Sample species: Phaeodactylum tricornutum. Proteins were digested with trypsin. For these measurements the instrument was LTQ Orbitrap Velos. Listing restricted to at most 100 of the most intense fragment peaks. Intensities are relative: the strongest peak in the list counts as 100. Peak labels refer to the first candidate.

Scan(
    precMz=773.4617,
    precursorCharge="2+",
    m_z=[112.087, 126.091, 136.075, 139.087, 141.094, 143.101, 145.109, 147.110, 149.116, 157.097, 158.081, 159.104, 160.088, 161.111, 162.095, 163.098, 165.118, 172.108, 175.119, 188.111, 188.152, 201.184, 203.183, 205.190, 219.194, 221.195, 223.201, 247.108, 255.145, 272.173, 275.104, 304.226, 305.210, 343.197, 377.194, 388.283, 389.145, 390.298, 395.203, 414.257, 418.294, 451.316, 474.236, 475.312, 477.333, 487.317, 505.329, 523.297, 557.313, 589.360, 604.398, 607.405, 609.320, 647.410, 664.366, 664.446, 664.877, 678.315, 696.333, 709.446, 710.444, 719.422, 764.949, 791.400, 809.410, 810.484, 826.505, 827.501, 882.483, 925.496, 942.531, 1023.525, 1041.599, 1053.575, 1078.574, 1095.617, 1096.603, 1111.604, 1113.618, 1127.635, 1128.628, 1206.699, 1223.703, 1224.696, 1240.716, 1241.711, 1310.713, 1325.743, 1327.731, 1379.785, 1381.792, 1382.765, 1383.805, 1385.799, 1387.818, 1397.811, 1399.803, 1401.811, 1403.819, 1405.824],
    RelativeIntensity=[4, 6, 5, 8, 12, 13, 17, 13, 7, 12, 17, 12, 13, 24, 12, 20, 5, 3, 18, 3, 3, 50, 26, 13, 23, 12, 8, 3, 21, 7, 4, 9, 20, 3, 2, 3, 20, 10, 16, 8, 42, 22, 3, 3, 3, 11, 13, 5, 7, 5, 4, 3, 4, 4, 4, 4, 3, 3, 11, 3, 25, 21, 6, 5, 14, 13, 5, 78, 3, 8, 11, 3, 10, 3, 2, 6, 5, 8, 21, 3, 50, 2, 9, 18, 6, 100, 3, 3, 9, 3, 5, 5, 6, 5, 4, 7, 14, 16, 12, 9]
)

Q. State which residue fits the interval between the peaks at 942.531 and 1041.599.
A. Spacing 99.068 -> valine (V), residue mass 99.068.

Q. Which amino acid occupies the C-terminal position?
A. Lysine (K).

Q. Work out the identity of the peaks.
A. 112.087: R-NH3 immonium | 136.075: Y immonium | 305.210: cleaved tag | 377.194: int. YGR | 390.298: a1 | 414.257: y4²⁺ | 418.294: b1 | 451.316: y1 | 477.333: a2 | 487.317: b2-H2O | 505.329: b2 | 604.398: b3 | 647.410: y3-NH3 | 664.446: y3 | 719.422: b4 | 764.949: parent-NH3²⁺ | 810.484: y4-NH3 | 827.501: y4 | 882.483: b5 | 925.496: y5-NH3 | 942.531: y5 | 1041.599: y6 | 1078.574: b7-NH3 | 1095.617: b7 | 1111.604: y7-NH3 | 1128.628: y7

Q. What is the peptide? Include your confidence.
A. [iTRAQ8plex]-LSVDYGRK[iTRAQ8plex] - high, 99%

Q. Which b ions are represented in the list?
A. b1, b2, b3, b4, b5 and b7.

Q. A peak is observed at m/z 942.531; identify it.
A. The peak at m/z 942.531 belongs to y5, i.e. the last 5 residues (DYGRK), charge 1+.

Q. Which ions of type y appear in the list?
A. y1, y3, y4, y5, y6 and y7.